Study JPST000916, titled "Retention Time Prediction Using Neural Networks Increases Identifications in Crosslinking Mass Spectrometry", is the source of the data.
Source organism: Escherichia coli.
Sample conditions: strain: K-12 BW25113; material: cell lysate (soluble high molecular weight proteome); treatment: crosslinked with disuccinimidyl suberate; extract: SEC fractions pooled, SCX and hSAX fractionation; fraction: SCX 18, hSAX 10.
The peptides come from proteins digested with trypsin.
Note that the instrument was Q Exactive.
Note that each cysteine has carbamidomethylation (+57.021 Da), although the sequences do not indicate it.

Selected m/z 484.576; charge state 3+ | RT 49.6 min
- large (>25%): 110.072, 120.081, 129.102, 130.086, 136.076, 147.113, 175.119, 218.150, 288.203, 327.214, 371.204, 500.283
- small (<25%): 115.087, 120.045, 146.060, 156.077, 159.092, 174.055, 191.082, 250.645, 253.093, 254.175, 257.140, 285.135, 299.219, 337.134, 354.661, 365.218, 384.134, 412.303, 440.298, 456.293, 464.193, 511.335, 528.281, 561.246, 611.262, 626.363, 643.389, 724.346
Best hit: YYHFIPMPDLR
Match confidence: 0.99
Lower-ranked matches: -
Modified residues: none
Molecular formula: C70H98N16O16S
Explained intensity: 45%
Bonds covered: 6 of 10
Organism: Escherichia coli
Peak annotations: 175.119 -> y1 +R, 288.203 -> y2 +L, 500.283 -> y4 +PD, 250.645 -> y4++, 464.193 -> b3 +YYH, 611.262 -> b4 +F, 724.346 -> b5 +I, 257.140 -> int HF-CO, 285.135 -> int HF, 110.072 -> H immonium, 120.081 -> F immonium, 136.076 -> Y immonium